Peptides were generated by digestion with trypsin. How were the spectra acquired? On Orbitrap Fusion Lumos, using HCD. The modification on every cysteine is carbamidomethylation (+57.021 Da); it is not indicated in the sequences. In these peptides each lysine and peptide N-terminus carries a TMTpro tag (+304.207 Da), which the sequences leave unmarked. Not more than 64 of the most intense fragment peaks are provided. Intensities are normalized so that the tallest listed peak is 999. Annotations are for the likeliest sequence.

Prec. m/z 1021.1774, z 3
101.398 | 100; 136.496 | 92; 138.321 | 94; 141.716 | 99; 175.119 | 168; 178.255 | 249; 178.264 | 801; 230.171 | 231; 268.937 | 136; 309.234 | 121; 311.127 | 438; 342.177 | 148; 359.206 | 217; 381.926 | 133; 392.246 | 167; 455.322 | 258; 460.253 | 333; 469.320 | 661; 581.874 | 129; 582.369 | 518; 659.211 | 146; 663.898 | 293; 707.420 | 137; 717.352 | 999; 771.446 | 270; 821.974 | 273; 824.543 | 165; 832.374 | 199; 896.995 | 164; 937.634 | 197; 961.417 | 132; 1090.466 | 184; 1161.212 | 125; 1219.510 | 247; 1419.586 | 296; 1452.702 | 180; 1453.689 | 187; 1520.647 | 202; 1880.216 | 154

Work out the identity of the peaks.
{"y(1) +R": 175.119, "y(3) +PS": 359.206, "y(4) +T": 460.253, "y(6) +QE": 717.352, "y(7) +D": 832.374, "y(8) +E": 961.417, "y(9) +E": 1090.466, "y(10) +E": 1219.510, "y(12) +AE": 1419.586, "y(13) +T": 1520.647, "b(1) +S": 392.246, "b(2) +K": 824.543, "b(3) +L": 937.634, "b(3)(2+)": 469.320, "b(5)(2+) +PE": 582.369, "b(6)(2+) +Y": 663.898, "b(7)(2+) +S": 707.420, "b(8)(2+) +Q": 771.446, "b(9)(2+) +T": 821.974, "y(3)-NH3": 342.177}

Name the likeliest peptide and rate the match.
SKLPEYSQTAEEEEDQETPSR
Match probability: 0.99